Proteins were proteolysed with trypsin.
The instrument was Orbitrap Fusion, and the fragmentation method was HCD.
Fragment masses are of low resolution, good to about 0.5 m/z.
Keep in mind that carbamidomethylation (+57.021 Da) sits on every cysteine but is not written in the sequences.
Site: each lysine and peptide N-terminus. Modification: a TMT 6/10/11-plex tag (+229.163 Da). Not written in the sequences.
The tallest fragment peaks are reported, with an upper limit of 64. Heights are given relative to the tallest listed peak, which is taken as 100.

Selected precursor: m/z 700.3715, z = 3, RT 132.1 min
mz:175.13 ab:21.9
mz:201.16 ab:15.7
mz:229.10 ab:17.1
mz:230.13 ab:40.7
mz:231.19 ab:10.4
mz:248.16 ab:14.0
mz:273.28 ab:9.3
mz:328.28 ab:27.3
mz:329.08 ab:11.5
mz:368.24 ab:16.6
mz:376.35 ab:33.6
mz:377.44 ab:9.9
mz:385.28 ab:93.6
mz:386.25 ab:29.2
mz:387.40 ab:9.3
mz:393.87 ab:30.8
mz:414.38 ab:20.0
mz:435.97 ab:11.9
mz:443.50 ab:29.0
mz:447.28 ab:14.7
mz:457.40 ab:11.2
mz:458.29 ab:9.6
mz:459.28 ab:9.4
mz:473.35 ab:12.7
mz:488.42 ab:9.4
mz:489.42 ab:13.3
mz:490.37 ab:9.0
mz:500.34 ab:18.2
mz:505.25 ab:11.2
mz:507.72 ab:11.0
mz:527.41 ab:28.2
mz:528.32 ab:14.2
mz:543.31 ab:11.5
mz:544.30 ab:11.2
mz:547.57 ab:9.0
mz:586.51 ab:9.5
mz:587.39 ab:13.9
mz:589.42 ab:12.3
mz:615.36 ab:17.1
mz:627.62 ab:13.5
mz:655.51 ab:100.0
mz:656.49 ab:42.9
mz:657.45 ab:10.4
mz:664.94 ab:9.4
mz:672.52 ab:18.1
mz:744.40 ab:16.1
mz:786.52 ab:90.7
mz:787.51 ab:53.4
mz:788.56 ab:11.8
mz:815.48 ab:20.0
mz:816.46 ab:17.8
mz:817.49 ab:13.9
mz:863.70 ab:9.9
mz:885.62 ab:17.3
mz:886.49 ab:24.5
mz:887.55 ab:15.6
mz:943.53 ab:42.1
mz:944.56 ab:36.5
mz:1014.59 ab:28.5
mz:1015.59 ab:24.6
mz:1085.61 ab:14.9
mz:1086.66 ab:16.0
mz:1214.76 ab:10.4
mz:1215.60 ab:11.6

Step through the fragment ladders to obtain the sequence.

In neutral form, the 3+ precursor at m/z 700.3715 has a mass of 2098.093 Da.

The y series goes from the C-terminus, and its starting value is water plus a proton (19.018):
y1 175.13: +156.11 = R
y3 385.28: +210.15 = a gap (could be L/I + P, in either order)
y4 500.34: +115.06 = D
y5 615.36: +115.02 = D
y6 744.40: +129.04 = E
y7 815.48: +71.08 = A
y8 886.49: +71.01 = A
y9 943.53: +57.04 = G
y(n) 1214.76: +271.23 = a gap (could be D + R, in either order)
Going from the last y ion to the whole peptide (MH+): 884.34 = a gap of unknown composition

Stepping through the b ions from the N-terminus, beginning from a proton (1.007):
b2 414.38: +413.37 = a gap (could be A + L/I, or P + S, after taking off the terminal +229.16, in either order)
b3 527.41: +113.03 = L/I
b4 655.51: +128.10 = Q
b5 786.52: +131.01 = M
b6 885.62: +99.10 = V

Sequence with mass gaps: <gap 413.37>LQMV<gap 271.23>GAAEDD<gap 210.15>R. Leu and Ile weigh the same, so both are written L.

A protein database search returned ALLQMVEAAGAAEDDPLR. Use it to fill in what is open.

413.37 Da is [TMT6plex]-AL, whose residues add up to 413.284.
271.23 Da is EAA, whose residues add up to 271.117.
210.15 Da is PL, whose residues add up to 210.137.
The peptide's calculated mass is 2098.093 Da.

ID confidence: 99%
Matched peaks:
175.13 → y1
385.28 → y3
500.34 → y4
615.36 → y5
744.40 → y6
815.48 → y7
886.49 → y8
943.53 → y9
507.72 → y10++
543.31 → y11++
1214.76 → y12
414.38 → b2
527.41 → b3
655.51 → b4
786.52 → b5
393.87 → b5++
885.62 → b6
368.24 → y3-NH3
273.28 → a1
1014.59 → y10 or b7
1085.61 → y11 or b8
386.25 → y3 iso1
656.49 → b4 iso1
787.51 → b5 iso1
887.55 → y8 iso1